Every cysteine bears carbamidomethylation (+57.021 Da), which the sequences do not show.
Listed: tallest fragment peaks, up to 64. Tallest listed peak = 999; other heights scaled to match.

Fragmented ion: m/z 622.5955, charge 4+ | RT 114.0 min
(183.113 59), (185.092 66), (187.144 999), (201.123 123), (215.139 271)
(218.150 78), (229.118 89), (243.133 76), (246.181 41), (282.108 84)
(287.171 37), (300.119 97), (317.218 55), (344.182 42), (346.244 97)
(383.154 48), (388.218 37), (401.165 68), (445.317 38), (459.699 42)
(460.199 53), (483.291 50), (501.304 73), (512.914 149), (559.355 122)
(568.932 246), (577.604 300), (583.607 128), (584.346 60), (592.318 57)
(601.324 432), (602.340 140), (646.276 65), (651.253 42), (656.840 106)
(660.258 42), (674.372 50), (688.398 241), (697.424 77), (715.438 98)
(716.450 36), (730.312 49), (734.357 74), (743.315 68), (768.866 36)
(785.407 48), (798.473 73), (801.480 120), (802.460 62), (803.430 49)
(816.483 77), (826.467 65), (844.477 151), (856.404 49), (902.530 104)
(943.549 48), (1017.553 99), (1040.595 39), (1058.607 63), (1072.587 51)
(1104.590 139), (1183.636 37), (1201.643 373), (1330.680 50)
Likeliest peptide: TLTGKTITLEVEPSDTIENVKAK [confident, 99%]
Modified residues: none; Formula: C108H187N27O39; Error: +2.0 ppm; Explained intensity: 67%; Bonds covered: 16 of 22; Neutral mass: 2486.353 Da
Matched peaks:
185.092,internal PS
187.144,a2
201.123,y2-NH3
215.139,b2
218.150,y2
229.118,internal EV
243.133,internal LE
282.108,internal PSD-H2O
287.171,internal TGK
300.119,internal PSD
344.182,internal TLE
346.244,y3
388.218,internal TGKT
401.165,internal PSDT
445.317,y4
483.291,b5-H2O
501.304,b5
559.355,y5
592.318,y11-H2O^2
601.324,y11^2
656.840,y12-H2O^2
688.398,y6
697.424,b7-H2O
715.438,b7
798.473,b8-H2O
801.480,y7
816.483,b8
902.530,y8
1017.553,y9
1040.595,b10-H2O
1058.607,b10
1104.590,y10
1183.636,y11-H2O
1201.643,y11
1330.680,y12

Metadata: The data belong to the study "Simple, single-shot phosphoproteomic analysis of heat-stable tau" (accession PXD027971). Organisms in this study: Macaca mulatta and Rattus norvegicus. The enzyme used for digestion was trypsin. Spectra from Q Exactive.